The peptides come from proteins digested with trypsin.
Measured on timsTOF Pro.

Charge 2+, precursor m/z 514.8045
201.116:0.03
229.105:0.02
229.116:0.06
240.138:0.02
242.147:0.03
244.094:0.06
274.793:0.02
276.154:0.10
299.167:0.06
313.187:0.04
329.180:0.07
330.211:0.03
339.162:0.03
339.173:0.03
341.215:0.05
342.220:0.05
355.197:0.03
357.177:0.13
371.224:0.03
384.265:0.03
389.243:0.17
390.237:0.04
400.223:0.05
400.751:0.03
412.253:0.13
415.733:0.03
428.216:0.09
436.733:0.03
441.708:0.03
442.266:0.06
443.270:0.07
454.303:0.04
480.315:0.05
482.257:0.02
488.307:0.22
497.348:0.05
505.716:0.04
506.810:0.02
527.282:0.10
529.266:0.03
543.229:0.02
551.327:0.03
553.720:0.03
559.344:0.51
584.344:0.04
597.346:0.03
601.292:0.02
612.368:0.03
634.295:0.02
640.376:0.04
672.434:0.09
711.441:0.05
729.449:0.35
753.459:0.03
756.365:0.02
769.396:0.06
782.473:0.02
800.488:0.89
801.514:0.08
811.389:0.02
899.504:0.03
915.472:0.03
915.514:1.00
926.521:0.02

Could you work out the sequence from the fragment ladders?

The precursor's neutral mass is 1027.594 Da, given m/z 514.8045 and charge 2+.

y ladder from the C-terminus, baseline water + proton = 19.018:
y2 276.154: +257.136 = possibly A + W, or E + K, or R + T
y3 389.243: +113.089 = L/I
y4 488.307: +99.064 = V
y5 559.344: +71.037 = A
y6 672.434: +113.090 = L/I
y7 729.449: +57.015 = G
y8 800.488: +71.039 = A
y9 915.514: +115.026 = D
Final y -> MH+: 113.09 = L/I

b series from the N-terminal end, starting value H+ (1.007):
b2 229.116: +228.109 = possibly D + L/I, or E + V, or M + P
b ion 357.177: +128.061 = possibly Q, or A + G
b ion 640.376: +283.199 = unidentified residues
b ion 753.459: +113.083 = L/I
Gap between the last b ion and the whole peptide (MH+, less water): 257.13 = possibly A + W, or E + K, or R + T

Combined: LDAGLAVL[gap 257.136]. These steps give only the mass of each gap. L is written for L/I.

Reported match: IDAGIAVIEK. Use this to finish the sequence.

The gap of 257.136 is EK, calculated 257.138.
Peptide mass: 1027.591 Da (calculated).

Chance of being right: 0.99
Explained peaks: 915.514 y9; 800.488 y8; 559.344 y5; 729.449 y7; 488.307 y4; 389.243 y3; 357.177 b4; 276.154 y2; 672.434 y6; 329.180 a4; 229.116 b2; 244.094 internal-DAG; 341.215 internal-GIAV; 711.441 y7-H2O; 313.187 internal-AGIA; 640.376 b7; 400.751 y8 2+; 612.368 a7; 339.162 b4-H2O; 753.459 b8; 371.224 y3-H2O; 782.473 y8-H2O